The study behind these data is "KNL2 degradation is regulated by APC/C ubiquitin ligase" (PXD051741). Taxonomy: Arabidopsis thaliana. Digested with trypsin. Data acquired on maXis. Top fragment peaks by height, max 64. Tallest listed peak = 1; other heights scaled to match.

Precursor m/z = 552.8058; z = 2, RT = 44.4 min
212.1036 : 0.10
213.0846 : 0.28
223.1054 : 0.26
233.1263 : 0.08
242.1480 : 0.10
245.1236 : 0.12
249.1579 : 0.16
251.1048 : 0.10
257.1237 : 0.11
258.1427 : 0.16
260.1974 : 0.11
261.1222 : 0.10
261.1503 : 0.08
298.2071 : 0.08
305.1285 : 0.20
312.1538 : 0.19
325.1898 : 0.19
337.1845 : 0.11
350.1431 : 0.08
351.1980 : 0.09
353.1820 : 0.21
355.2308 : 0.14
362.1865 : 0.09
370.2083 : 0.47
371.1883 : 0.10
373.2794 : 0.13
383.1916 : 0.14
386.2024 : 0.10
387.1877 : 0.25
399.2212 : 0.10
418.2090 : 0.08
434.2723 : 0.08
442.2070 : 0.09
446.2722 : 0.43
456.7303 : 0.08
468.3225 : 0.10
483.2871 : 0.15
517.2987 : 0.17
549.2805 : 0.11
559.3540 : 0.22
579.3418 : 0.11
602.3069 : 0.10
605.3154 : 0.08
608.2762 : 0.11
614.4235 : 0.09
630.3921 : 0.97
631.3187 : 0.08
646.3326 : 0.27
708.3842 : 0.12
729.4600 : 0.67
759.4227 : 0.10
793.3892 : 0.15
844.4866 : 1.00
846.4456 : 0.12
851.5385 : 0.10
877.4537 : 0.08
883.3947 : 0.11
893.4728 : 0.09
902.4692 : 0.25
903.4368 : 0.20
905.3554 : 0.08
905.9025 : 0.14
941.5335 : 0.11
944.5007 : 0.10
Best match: YPDVALALSR
Confidence: high, 99%
Mods: none; Calculated mass: 1103.5975 Da; Explained intensity: 38%; Bonds covered: 6 of 9; Observed mass: 1103.597 Da
Fragment ions:
212.1036 : 0.10 [?]
213.0846 : 0.28 [?]
223.1054 : 0.26 [?]
233.1263 : 0.08 [a2]
242.1480 : 0.10 [?]
245.1236 : 0.12 [y2-NH3]
249.1579 : 0.16 [?]
251.1048 : 0.10 [?]
257.1237 : 0.11 [?]
258.1427 : 0.16 [?]
260.1974 : 0.11 [?]
261.1222 : 0.10 [b2]
261.1503 : 0.08 [?]
298.2071 : 0.08 [?]
305.1285 : 0.20 [?]
312.1538 : 0.19 [int. PDV]
325.1898 : 0.19 [?]
337.1845 : 0.11 [?]
350.1431 : 0.08 [?]
351.1980 : 0.09 [?]
353.1820 : 0.21 [?]
355.2308 : 0.14 [int. VALA]
362.1865 : 0.09 [?]
370.2083 : 0.47 [?]
371.1883 : 0.10 [?]
373.2794 : 0.13 [?]
383.1916 : 0.14 [int. PDVA]
386.2024 : 0.10 [?]
387.1877 : 0.25 [?]
399.2212 : 0.10 [int. DVAL]
418.2090 : 0.08 [?]
434.2723 : 0.08 [?]
442.2070 : 0.09 [?]
446.2722 : 0.43 [y4]
456.7303 : 0.08 [?]
468.3225 : 0.10 [?]
483.2871 : 0.15 [?]
517.2987 : 0.17 [?]
549.2805 : 0.11 [?]
559.3540 : 0.22 [y5]
579.3418 : 0.11 [?]
602.3069 : 0.10 [?]
605.3154 : 0.08 [?]
608.2762 : 0.11 [?]
614.4235 : 0.09 [?]
630.3921 : 0.97 [y6]
631.3187 : 0.08 [?]
646.3326 : 0.27 [?]
708.3842 : 0.12 [?]
729.4600 : 0.67 [y7]
759.4227 : 0.10 [?]
793.3892 : 0.15 [?]
844.4866 : 1.00 [y8]
846.4456 : 0.12 [?]
851.5385 : 0.10 [?]
877.4537 : 0.08 [?]
883.3947 : 0.11 [?]
893.4728 : 0.09 [?]
902.4692 : 0.25 [?]
903.4368 : 0.20 [?]
905.3554 : 0.08 [?]
905.9025 : 0.14 [?]
941.5335 : 0.11 [y9]
944.5007 : 0.10 [?]